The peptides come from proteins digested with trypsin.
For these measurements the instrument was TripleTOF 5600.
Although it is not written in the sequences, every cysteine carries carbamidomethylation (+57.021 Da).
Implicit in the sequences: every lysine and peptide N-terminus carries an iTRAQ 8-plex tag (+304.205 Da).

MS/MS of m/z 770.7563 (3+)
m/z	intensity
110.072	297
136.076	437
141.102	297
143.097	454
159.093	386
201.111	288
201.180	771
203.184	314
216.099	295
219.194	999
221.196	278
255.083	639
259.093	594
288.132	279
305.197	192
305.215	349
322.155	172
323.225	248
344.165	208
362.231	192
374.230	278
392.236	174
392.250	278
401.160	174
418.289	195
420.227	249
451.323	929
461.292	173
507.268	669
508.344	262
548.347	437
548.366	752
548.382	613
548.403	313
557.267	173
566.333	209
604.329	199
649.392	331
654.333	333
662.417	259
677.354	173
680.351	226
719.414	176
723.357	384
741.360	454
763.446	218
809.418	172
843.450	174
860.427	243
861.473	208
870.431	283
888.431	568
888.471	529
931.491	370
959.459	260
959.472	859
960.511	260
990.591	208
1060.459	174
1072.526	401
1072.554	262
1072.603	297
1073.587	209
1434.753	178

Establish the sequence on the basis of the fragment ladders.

The precursor sits at m/z 770.7563 with charge 3+, so the neutral mass is 2309.247 Da.

Reading the y ions from the C-terminus, with water plus a proton (19.018) as the start:
y1 451.323: +432.305 = K(+304.21)
y2 548.366: +97.043 = P
y3 662.417: +114.051 = N
y4 763.446: +101.029 = T
y ion 990.591: +227.145 = a gap (could be A + R, or L/I + N, or Q + V, in either order)
Difference between MH+ and the last y ion: 1319.66 = an unresolved gap

b series, read from the N-terminus, beginning at a proton (1.007):
b1 392.250: +391.243 = S with the terminal +304.21
b2 507.268: +115.018 = D
b3 654.333: +147.065 = F
b4 741.360: +87.027 = S
b5 888.431: +147.071 = F
b6 959.472: +71.041 = A
b7 1072.554: +113.082 = L/I

The complement of y 990.591 lies 248.12 from b 1072.554: a gap (could be F + T, in either order)

These steps get as far as SDFSFAL<gap 248.12><gap 227.145>TNPK, leaving the gaps open. Mass does not tell L from I, so L stands for either.

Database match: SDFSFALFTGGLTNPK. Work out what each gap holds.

Gap 248.12 -> FT (248.116)
Gap 227.145 -> GGL (227.127)
The peptide's calculated mass is 2309.252 Da.

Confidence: very strong
Peak annotations: y1 451.32, y2 548.37, y3 662.42, y4 763.45, y7 990.59, b1 392.25, b2 507.27, b3 654.33, b4 741.36, b5 888.43, b6 959.47, b7 1072.55, b4-H2O 723.36, b5-H2O 870.43